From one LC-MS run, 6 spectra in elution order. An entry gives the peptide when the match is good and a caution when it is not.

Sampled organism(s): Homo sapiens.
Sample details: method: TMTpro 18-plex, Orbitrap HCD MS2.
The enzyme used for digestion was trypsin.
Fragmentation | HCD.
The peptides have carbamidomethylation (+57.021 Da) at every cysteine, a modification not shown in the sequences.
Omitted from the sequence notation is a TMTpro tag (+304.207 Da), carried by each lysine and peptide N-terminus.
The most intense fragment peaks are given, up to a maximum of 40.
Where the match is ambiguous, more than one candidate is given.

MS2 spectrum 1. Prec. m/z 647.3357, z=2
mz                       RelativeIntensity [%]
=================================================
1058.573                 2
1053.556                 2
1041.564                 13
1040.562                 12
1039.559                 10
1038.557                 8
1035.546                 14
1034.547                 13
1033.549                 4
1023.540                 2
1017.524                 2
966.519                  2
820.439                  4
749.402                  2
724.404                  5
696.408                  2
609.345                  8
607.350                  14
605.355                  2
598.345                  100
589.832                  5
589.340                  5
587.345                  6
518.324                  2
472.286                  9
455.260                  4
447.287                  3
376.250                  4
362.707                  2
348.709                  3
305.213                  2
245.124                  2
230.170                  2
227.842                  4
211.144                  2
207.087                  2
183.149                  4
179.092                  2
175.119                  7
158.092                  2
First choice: AAAS(ph)HPLSR
Match probability: 99%
Not ruled out: none
Elemental formula: C46[13C]7H90N15[15N]2O18P
Calculated monoisotopic mass: 1292.6563 Da
Share of listed intensity explained: 57%
Backbone bonds with an ion: 6 of 8
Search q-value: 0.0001
Peak annotations: parent-H3PO4 2+ = 598.345, y_4 = 472.286, y_5 = 609.345, y_1 = 175.119, b_4-H3PO4 = 587.345, b_5-H3PO4 = 724.404, b_1 = 376.250, y_8-H3PO4 = 820.439, y_4-NH3 = 455.260, PL-CO internal = 183.149, b_2 = 447.287, y_1-NH3 = 158.092, y_2-NH3 = 245.124, b_3 = 518.324, intact tag = 305.213, b_5-H3PO4 2+ = 362.707, PL internal = 211.144, y_7-H3PO4 = 749.402

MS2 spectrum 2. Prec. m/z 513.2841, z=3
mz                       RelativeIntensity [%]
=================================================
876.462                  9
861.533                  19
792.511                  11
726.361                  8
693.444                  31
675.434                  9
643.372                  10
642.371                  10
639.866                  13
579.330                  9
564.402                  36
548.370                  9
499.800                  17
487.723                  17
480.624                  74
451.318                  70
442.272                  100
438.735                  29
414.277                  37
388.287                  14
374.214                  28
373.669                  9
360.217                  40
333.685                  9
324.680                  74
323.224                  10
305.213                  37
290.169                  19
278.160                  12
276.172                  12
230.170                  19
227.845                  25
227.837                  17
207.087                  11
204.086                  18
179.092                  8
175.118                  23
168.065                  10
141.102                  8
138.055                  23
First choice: HHS(ph)VEIK
Match probability: 99%
Not ruled out: none
Elemental formula: C53[13C]14H111N14[15N]4O20P
Calculated monoisotopic mass: 1536.8311 Da
Share of listed intensity explained: 67%
Backbone bonds with an ion: 6 of 6
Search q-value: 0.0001
Peak annotations: b_1 = 442.272, b_3-H3PO4 2+ = 324.680, parent-H3PO4 3+ = 480.624, y_1 = 451.318, intact tag = 305.213, a_1 = 414.277, y_2 = 564.402, y_3 = 693.444, b_5-H3PO4 2+ = 438.735, b_4-H3PO4 2+ = 374.214, y_5-H3PO4 = 861.533, b_2 2+ = 290.169, y_6-H3PO4 2+ = 499.800, b_5 2+ = 487.723, y_4 = 792.511, y_3-H2O = 675.434, b_5-H3PO4 = 876.462, b_2 = 579.330, b_3 2+ = 373.669

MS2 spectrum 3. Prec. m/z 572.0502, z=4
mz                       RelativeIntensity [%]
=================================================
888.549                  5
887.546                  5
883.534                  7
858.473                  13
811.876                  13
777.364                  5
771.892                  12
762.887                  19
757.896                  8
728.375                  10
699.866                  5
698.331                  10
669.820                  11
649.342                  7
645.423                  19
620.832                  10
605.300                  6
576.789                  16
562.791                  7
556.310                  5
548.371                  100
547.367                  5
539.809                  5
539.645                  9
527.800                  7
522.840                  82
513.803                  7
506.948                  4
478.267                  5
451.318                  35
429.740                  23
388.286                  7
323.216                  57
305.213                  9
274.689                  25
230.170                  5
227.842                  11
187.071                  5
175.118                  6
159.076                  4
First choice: SRS(ph)PGSPVGEGTGSPPK
Match probability: 75%
Not ruled out: SRSPGS(ph)PVGEGTGSPPK [15%]; S(ph)RSPGSPVGEGTGSPPK [10%]
Peak annotations, assuming the first: y_2 = 548.371, y_3 2+ = 323.216, y_1 = 451.318, y_2 2+ = 274.689, b_6-H3PO4 2+ = 429.740, y_3 = 645.423, b_8 2+ = 576.789, b_14-H2O 2+ = 811.876, b_6-H3PO4 = 858.473, b_14-H3PO4 2+ = 771.892, b_10 2+ = 669.820, b_10-H3PO4 2+ = 620.832, b_11 2+ = 698.331, b_13-H3PO4 2+ = 728.375, intact tag = 305.213, b_8-H3PO4 2+ = 527.800, b_11-H3PO4 2+ = 649.342, b_9 2+ = 605.300, b_12-H3PO4 2+ = 699.866, b_13 2+ = 777.364, b_7-H3PO4 2+ = 478.267, GE internal = 187.071, b_9-H3PO4 2+ = 556.310, GT internal = 159.076

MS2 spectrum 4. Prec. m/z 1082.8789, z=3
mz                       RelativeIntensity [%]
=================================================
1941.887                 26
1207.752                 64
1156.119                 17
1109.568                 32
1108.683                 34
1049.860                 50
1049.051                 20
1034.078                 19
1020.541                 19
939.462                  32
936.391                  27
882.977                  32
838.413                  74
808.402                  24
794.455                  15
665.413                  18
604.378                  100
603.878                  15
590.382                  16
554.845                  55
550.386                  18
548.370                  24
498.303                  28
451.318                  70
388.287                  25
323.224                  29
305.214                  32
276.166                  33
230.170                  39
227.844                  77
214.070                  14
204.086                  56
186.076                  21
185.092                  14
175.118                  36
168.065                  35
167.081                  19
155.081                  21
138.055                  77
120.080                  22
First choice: KEELVPSEEDFQGITPGAQGPSS(ph)R
Match probability: 65%
Not ruled out: KEELVPSEEDFQGITPGAQGPS(ph)SR [25%]
Peak annotations, assuming the first: b_5 2+ = 604.378, y_9-H3PO4 = 838.413, b_5 = 1207.752, b_4 2+ = 554.845, y_1 = 175.118, b_4 = 1108.683, b_10 2+ = 882.977, y_10-H3PO4 = 939.462, intact tag = 305.214, y_12-H3PO4 = 1109.568, b_3 2+ = 498.303, y_9 = 936.391, y_19-H3PO4 = 1941.887, imm. F = 120.080, PG internal = 155.081, b_13 2+ = 1049.051, b_12 2+ = 1020.541, PS-H2O internal = 167.081, b_15 2+ = 1156.119, PS internal = 185.092

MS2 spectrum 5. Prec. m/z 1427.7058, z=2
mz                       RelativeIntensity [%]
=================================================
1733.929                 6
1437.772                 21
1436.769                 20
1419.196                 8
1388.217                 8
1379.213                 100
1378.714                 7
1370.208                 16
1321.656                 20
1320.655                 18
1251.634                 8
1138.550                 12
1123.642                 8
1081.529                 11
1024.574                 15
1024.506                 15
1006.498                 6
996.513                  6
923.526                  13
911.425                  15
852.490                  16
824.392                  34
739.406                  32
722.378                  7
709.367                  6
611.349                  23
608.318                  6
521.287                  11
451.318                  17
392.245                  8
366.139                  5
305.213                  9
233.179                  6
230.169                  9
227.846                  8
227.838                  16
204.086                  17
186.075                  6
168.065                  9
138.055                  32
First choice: SESTDSLGGLS(ph)PSEVTAIQCK
Match probability: 99%
Not ruled out: none
Elemental formula: C104[13C]14H199N26[15N]4O46PS
Calculated monoisotopic mass: 2853.3964 Da
Share of listed intensity explained: 61%
Backbone bonds with an ion: 18 of 20
Peak annotations: b_5 = 824.392, y_3 = 739.406, y_2 = 611.349, y_10 isotope = 1437.772, b_11-H3PO4 isotope = 1321.656, y_10 = 1436.769, b_11-H3PO4 = 1320.655, y_1 = 451.318, y_4 = 852.490, b_6 = 911.425, b_7 = 1024.506, y_6 = 1024.574, y_5 = 923.526, b_9 = 1138.550, b_8 = 1081.529, b_2 = 521.287, intact tag = 305.213, b_10 = 1251.634, b_1 = 392.245, parent-NH3 2+ = 1419.196, y_7 = 1123.642, y_3-NH3 = 722.378, parent-H3PO4 2+ = 1378.714, b_7-H2O = 1006.498, a_7 = 996.513, b_3 = 608.318, b_4 = 709.367

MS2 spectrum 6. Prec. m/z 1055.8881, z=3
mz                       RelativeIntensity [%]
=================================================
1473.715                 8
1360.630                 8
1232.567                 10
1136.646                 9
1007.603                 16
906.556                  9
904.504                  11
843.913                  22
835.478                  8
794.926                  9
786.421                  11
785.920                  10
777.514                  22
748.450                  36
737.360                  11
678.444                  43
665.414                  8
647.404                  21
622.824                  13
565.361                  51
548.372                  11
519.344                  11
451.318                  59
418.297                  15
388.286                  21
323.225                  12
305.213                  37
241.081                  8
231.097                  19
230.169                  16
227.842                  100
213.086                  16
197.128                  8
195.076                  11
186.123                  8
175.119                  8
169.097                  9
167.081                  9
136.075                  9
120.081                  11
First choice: LTQTSS(ph)TEQLNVLETETEVLNK
Match probability: 70%
Not ruled out: LTQTSST(ph)EQLNVLETETEVLNK [20%]
Peak annotations, assuming the first: y_1 = 451.318, y_2 = 565.361, y_3 = 678.444, intact tag = 305.213, b_4 = 748.450, y_4 = 777.514, b_3 = 647.404, TE internal = 231.097, TE-H2O internal = 213.086, y_6 = 1007.603, b_1 = 418.297, b_2 = 519.344, b_6-H3PO4 = 904.504, b_8 = 1232.567, y_5 = 906.556, y_7 = 1136.646, b_10 = 1473.715, b_9 = 1360.630, b_5 = 835.478